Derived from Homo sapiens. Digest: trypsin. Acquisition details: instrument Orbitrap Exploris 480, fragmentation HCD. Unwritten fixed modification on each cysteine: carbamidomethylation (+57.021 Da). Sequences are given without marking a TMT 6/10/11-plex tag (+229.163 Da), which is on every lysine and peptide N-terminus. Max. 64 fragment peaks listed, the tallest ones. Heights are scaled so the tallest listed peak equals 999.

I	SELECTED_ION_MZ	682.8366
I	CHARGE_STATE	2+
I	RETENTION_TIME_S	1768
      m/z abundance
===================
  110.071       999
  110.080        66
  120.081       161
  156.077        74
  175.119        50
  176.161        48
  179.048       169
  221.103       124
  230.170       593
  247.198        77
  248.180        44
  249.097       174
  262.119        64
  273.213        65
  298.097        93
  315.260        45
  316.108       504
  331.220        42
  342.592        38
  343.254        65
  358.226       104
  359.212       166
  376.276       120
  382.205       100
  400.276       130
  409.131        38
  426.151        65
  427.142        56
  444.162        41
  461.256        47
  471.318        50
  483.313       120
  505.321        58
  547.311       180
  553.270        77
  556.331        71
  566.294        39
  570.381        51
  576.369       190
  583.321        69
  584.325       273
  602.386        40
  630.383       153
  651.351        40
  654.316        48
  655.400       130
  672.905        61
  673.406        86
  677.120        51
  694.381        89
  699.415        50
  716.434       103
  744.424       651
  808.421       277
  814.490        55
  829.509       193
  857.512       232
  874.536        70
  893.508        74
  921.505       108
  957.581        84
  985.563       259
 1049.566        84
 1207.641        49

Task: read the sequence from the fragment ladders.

Precursor m/z 682.8366 at 2+ works out to 1363.659 Da neutral mass.

From a start of water plus a proton (19.018), the y ions read from the C-terminal end:
y1 179.048: +160.030 = C(+57.02)
y2 316.108: +137.060 = H
y3 444.162: +128.054 = Q
Step from the last y ion to MH+: 920.50 = residues left unassigned

Reading the b ions from the N-terminus, with a proton (1.007) as the start:
b1 343.254: +342.247 = L/I with the terminal +229.16
b2 400.276: +57.022 = G
b3 547.311: +147.035 = M(+15.99)
b4 694.381: +147.070 = F
b5 808.421: +114.040 = N
b6 921.505: +113.084 = L/I
b7 1049.566: +128.061 = Q
Mass difference, last b ion to MH+ minus H2O: 297.09 = maybe C(+57.02) + H; order not shown

Answer: the peptide is LGM[Oxidation]FNIQHC, with calculated mass 1363.658 Da. The mass differences alone cannot distinguish L from I.

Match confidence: very strong
Annotation:
  179.048 y1
  316.108 y2
  444.162 y3
  343.254 b1
  400.276 b2
  547.311 b3
  694.381 b4
  808.421 b5
  921.505 b6
  1049.566 b7
  298.097 y2-H2O
  427.142 y3-NH3
  483.313 b3-CH4SO
  630.383 b4-CH4SO
  744.424 b5-CH4SO
  857.512 b6-CH4SO
  985.563 b7-CH4SO
  315.260 a1
  893.508 a6
  110.071 immonium H
  120.081 immonium F
  230.170 cleaved tag